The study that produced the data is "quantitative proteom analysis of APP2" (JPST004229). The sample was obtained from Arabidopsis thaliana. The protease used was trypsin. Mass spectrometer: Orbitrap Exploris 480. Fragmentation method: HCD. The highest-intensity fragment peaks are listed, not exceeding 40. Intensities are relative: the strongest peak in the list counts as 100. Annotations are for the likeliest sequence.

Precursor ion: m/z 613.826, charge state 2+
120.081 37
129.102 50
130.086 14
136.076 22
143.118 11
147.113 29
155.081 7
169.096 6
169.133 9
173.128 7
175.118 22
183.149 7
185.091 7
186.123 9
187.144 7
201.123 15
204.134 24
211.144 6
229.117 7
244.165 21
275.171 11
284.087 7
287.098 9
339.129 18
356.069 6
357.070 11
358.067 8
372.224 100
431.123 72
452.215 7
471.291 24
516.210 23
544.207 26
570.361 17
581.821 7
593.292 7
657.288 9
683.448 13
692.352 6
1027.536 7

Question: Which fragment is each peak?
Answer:
* 147.113 = y1 +K
* 204.134 = y2 +G
* 275.171 = y3 +A
* 372.224 = y4 +P
* 471.291 = y5 +V
* 570.361 = y6 +V
* 683.448 = y7 +L
* 284.087 = b3 +(pyro)-QGD
* 431.123 = b4 +M(ox)
* 544.207 = b5 +L
* 657.288 = b6 +L
* 129.102 = y1-H2O
* 130.086 = y1-NH3
* 186.123 = y2-H2O
* 593.292 = b6-CH4SO
* 516.210 = a5
* 169.096 = int(PA)

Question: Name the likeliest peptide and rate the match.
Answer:
  (pyro)-QGDM(ox)LLVVPAGK (almost certain)